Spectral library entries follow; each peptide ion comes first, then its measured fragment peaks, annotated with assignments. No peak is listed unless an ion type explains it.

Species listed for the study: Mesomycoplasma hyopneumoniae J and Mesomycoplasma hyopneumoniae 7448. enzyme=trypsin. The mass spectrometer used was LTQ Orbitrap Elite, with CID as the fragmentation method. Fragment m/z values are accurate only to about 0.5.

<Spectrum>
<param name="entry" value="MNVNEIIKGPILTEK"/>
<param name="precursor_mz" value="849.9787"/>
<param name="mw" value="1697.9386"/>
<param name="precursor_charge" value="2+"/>
<mz_values>757.4 998.6 885.6 1111.8 678.0 727.5 814.4 700.4 588.2 1354.9 701.3 797.4 684.4 1240.8 1209.7 739.5 758.5 1322.8 784.6</mz_values>
<intensity_values>100 52 38 25 19 18 17 14 13 13 12 12 12 11 11 9 8 8 7</intensity_values>
<annotation>"y7+" "y9+" "y8+" "y10+" "y12++" "y13++" "b7+" "y6+" "b5+" "y12+" "b6+" "b7-NH3+" "b6-NH3+" "y11+" "b11+" "y7-H2O+" "y7+ isotope" "b12+" "y14++"</annotation>
</Spectrum>
Est. probability: 0.99

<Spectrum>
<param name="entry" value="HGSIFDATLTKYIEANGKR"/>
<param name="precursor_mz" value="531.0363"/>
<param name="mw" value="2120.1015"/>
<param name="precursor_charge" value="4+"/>
<mz_values>590.5 522.3 647.1 697.5 657.3 545.3 790.7 674.5 732.8 395.2 864.2 474.4 273.1 576.5 607.0 475.7</mz_values>
<intensity_values>100 99 79 68 61 40 36 34 27 25 22 21 19 19 19 19</intensity_values>
<annotation>"y10++" "b10++" "y11++" "y12++" "b6+" "y5+" "y14++" "y6+" "y13++" "b4+" "y15++" "y4+" "y5++" "y15+++" "b17+++" "y8++"</annotation>
</Spectrum>
Est. probability: 0.99

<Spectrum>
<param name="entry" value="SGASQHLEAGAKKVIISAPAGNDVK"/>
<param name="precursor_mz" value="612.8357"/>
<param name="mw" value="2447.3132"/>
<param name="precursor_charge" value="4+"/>
<mz_values>875.2 700.3 350.7 735.2 603.4 701.3 796.1 810.3 604.4 839.6 858.5 246.1</mz_values>
<intensity_values>100 80 52 43 36 18 17 15 12 11 11 8</intensity_values>
<annotation>"b18++" "y7+" "y7++" "b23+++" "y6+" "y7+ isotope" "b16++" "b8+" "y6+ isotope" "b17++" "y9+" "y2+"</annotation>
</Spectrum>
Est. probability: 0.99